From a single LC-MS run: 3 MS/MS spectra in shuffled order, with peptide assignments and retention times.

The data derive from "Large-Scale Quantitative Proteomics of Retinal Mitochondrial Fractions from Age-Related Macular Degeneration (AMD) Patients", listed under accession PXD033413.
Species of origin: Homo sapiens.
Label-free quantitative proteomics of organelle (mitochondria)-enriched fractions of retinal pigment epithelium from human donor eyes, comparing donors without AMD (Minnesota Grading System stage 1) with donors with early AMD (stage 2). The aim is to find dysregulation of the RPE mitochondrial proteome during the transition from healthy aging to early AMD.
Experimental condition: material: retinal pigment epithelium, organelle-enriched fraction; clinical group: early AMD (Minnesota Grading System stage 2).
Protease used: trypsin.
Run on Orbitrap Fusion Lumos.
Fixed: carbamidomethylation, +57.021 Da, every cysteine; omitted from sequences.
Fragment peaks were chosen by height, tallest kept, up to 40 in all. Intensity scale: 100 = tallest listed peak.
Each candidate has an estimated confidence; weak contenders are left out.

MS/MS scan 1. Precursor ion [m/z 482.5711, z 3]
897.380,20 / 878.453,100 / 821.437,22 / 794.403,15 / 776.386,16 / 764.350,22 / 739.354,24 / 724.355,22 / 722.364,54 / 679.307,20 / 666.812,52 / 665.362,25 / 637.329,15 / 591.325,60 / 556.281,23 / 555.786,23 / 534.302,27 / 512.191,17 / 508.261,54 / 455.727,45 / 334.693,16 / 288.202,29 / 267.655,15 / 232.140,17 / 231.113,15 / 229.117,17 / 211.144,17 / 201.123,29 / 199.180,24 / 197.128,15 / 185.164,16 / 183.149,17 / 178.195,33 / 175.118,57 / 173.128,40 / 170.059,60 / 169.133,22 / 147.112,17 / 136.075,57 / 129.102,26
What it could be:
1. IDAMHGVMGPYVR, 0.99
Peak annotations:
ion	m/z
immonium Y	136.075
y1	175.118
a2	201.123
b2	229.117
y4^2	267.655
y9^2	508.261
y4	534.302
y5	591.325
y12^2	666.812
y6	722.364
y7	821.437
y8	878.453
tR = 60.6 min

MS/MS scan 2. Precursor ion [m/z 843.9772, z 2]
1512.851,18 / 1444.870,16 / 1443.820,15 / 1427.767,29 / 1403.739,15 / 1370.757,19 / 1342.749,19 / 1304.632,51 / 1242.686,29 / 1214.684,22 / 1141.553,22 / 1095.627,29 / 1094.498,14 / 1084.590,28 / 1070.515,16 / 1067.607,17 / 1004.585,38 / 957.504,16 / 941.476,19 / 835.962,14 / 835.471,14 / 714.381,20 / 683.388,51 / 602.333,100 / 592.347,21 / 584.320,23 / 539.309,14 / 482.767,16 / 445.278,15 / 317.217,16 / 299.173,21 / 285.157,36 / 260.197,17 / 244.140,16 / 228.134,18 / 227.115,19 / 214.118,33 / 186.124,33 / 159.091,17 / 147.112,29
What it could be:
1. SRPGSVVPTTLFQGIK, 0.99
Peak annotations:
ion	m/z
y1	147.112
b2-NH3	227.115
b2	244.140
y2	260.197
QGI internal	299.173
y3	317.217
y4	445.278
b10-H2O^2	482.767
b11-H2O^2	539.309
b6	584.320
y5	592.347
b7	683.388
b14^2	714.381
precursor-NH3^2	835.471
y9	1004.585
b11	1095.627
a12	1214.684
b12	1242.686
a13	1342.749
b13	1370.757
b14	1427.767
y14	1443.820
Likely co-fragmented peptide: NVAVYAESATYCLVK/2 at m/z 844.42, with b2 214.118, b3 285.157, y8 941.476, y9 1070.515, y10 1141.553
tR = 82.7 min

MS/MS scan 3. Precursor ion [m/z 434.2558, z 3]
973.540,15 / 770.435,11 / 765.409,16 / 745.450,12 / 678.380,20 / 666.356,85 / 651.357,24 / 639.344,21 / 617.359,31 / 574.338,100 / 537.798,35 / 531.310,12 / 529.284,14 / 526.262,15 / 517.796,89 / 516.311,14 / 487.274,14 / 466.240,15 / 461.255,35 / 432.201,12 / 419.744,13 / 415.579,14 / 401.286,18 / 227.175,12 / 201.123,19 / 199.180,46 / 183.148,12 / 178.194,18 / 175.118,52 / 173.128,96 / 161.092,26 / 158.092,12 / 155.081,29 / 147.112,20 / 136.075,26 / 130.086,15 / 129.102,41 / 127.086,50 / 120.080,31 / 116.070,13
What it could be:
1. IITGGNKTDILR, 0.99
Peak annotations:
ion	m/z
y1-NH3	158.092
y1	175.118
a2	199.180
b2	227.175
y3	401.286
y9^2	487.274
y4	516.311
y10-NH3^2	529.284
y10^2	537.798
y5	617.359
y6	745.450
y9	973.540
tR = 35.1 min